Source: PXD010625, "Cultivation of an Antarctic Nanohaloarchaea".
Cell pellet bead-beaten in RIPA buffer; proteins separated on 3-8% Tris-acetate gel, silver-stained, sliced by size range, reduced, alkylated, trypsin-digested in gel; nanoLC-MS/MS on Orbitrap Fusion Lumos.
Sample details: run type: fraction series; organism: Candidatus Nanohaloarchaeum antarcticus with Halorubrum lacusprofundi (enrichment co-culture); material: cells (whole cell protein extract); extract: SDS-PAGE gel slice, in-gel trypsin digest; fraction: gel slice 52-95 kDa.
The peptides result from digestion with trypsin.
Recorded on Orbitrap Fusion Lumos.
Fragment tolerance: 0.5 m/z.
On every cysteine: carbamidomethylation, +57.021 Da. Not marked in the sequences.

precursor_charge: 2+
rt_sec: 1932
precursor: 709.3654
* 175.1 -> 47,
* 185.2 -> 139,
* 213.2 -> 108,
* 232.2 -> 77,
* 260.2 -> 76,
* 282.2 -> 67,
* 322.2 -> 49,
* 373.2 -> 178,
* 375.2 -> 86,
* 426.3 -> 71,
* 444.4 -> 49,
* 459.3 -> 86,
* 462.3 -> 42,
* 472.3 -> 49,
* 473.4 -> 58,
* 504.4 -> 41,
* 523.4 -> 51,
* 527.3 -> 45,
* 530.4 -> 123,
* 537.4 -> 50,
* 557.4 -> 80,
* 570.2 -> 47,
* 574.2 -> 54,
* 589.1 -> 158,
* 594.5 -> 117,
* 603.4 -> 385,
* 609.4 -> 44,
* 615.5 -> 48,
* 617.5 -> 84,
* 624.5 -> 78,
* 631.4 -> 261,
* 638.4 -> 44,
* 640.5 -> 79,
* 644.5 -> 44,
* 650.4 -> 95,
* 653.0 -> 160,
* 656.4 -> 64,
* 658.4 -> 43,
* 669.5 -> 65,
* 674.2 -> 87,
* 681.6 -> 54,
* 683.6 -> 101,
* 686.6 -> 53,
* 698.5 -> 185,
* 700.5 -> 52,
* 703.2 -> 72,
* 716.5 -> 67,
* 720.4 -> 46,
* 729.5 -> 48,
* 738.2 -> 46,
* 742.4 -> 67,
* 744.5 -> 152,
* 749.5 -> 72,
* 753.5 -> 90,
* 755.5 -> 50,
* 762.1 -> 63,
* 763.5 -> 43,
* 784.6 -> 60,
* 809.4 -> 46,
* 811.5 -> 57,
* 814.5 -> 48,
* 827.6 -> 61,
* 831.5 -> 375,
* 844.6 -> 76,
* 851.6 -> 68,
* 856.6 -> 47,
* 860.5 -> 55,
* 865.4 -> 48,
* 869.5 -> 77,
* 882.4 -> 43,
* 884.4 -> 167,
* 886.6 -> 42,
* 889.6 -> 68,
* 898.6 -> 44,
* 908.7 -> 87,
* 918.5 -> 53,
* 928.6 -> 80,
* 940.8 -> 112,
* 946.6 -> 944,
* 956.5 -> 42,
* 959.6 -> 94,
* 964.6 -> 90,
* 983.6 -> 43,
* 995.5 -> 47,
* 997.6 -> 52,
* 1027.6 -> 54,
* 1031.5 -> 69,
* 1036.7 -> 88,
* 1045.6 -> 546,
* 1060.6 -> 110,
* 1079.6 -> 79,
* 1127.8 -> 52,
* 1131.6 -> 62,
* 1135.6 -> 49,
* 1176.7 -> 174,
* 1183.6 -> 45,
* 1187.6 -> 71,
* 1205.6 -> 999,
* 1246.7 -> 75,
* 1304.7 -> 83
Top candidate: IVCVDSLTAHFR (secure, 99%)
Formula: C62H100N18O18S
Precursor error: -1.5 ppm
Share of listed intensity explained: 51%
Bonds covered: 11 of 11
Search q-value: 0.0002
Peak annotations: 1205.6 -> y10 | 946.6 -> y8 | 1045.6 -> y9 | 603.4 -> y10^2 | 831.5 -> y7 | 631.4 -> y5 | 373.2 -> b3 | 653.0 -> y11^2 | 744.5 -> y6 | 185.2 -> a2 | 530.4 -> y4 | 594.5 -> y10-H2O^2 | 213.2 -> b2 | 959.6 -> b9 | 459.3 -> y3 | 1304.7 -> y11 | 928.6 -> y8-H2O | 1187.6 -> y10-H2O | 656.4 -> b6-H2O | 860.5 -> a8 | 1027.6 -> y9-H2O | 322.2 -> y2 | 472.3 -> b4 | 444.4 -> a4 | 814.5 -> y7-NH3 | 175.1 -> y1